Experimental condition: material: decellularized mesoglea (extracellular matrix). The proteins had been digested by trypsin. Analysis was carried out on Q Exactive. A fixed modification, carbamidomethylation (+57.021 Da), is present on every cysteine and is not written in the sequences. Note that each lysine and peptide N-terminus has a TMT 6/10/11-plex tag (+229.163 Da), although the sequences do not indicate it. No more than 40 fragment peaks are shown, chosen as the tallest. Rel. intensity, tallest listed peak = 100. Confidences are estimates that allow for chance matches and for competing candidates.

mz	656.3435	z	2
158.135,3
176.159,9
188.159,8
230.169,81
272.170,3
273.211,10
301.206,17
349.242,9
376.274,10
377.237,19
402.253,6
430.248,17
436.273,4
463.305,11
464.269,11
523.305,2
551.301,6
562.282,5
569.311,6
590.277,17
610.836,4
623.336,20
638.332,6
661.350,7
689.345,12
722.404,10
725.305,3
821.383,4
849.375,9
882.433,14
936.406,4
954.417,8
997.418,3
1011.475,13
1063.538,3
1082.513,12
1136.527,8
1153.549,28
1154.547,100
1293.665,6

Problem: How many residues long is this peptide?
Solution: The peptide has 7 residues.

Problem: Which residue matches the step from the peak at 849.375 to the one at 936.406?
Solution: The gap amounts to 87.031; the matching residue is serine (S) at residue mass 87.032.

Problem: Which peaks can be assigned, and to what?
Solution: whole tag = 230.169, y(3) = 623.336, b(2) = 430.248, b(3) = 590.277, b(1) = 301.206, y(5) = 882.433, y(6) = 1011.475, b(4) = 689.345, y(2) = 463.305, y(1) = 376.274, a(1) = 273.211, y(4) = 722.404, b(5) = 849.375, a(4) = 661.350, a(2) = 402.253, a(3) = 562.282, b(6) = 936.406, a(5) = 821.383

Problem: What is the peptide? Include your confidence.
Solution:
* AECVCSK - 0.99

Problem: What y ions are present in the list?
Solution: y1, y2, y3, y4, y5 and y6.

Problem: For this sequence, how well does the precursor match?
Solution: The calculated value is m/z 656.3437, and the resulting error is -0.3 ppm.

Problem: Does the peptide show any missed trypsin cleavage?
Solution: No.

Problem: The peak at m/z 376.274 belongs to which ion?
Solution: Ion: y(1). m/z: 376.274. Corresponds to the last residue (K), charge 1+.